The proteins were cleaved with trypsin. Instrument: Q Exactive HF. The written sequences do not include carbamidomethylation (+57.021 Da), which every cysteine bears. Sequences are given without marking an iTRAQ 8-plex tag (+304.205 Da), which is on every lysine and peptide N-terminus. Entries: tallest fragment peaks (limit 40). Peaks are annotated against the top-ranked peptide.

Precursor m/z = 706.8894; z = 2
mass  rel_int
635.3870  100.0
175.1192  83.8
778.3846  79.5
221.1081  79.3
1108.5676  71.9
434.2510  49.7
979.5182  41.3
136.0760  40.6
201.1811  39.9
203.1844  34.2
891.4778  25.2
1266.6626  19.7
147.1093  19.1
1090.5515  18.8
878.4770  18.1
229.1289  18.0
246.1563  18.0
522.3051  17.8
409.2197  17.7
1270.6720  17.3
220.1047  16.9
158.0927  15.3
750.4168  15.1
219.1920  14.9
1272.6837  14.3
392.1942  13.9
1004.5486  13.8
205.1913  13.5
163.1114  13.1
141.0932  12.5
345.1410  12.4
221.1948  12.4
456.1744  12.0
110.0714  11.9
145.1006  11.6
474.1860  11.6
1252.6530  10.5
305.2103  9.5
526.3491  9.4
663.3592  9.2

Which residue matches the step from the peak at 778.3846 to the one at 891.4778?
A difference of 113.0932 is observed; it matches leucine or isoleucine (L/I), residue mass 113.0841.

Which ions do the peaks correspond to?
mz,ion
175.1192,y(1)
246.1563,y(2)
409.2197,y(3)
522.3051,y(4)
635.3870,y(5)
750.4168,y(6)
878.4770,y(7)
979.5182,y(8)
434.2510,b(1)
663.3592,b(3)
778.3846,b(4)
891.4778,b(5)
1004.5486,b(6)
158.0927,y(1)-NH3
229.1289,y(2)-NH3
392.1942,y(3)-NH3
345.1410,int. TQD
136.0760,imm. Y
305.2103,whole tag

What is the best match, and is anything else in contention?
* ETQDILYAR - near certain

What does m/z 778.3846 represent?
m/z 778.3846, ion b(4), the first 4 residues (ETQD), charge 1+.

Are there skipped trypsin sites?
Count: 0.

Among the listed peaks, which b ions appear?
b1, b3, b4, b5 and b6.